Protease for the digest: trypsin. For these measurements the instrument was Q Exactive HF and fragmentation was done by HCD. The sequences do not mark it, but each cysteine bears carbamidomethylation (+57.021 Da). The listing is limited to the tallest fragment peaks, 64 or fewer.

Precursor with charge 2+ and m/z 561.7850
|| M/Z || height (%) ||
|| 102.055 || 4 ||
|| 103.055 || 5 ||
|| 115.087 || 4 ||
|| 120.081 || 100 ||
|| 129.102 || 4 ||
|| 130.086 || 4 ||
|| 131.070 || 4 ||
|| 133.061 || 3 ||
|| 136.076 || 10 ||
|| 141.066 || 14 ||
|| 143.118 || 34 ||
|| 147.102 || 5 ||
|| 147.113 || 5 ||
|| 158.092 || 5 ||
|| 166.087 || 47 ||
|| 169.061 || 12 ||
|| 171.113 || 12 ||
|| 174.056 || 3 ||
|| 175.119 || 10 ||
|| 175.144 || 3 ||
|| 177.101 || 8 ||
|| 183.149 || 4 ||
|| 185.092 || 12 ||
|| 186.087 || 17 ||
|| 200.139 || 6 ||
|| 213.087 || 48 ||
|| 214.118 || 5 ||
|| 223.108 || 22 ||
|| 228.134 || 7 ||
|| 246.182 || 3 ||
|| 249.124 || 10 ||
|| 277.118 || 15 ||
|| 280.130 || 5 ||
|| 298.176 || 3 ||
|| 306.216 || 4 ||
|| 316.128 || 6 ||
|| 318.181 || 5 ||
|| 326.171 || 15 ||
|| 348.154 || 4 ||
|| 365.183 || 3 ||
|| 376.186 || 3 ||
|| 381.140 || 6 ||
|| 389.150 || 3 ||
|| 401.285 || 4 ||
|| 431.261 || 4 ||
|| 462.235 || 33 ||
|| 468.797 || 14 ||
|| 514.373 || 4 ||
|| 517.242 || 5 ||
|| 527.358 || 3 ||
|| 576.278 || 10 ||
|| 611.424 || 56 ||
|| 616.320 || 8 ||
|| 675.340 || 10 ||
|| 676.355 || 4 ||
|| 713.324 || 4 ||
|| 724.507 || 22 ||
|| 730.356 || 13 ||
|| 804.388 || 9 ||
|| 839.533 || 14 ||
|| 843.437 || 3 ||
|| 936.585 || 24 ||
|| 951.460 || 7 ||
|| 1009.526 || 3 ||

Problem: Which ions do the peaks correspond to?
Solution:
- y1 +F, 166.087
- y2 +G, 223.108
- y3 +G, 280.130
- b4, 517.242
- b5 +V, 616.320
- b6 +N, 730.356
- b7 +I, 843.437
- b6-NH3, 713.324
- int(IGG), 228.134
- int(DCL), 389.150
- imm. F, 120.081

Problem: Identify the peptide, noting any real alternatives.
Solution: KDCLVNIGGF
Est. probability: 99%

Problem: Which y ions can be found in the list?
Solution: y1, y2 and y3.

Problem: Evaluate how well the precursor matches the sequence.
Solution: The theoretical value, m/z 561.7842, yields a relative error of +1.4 ppm.

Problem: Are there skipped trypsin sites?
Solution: Yes, 1: after K1.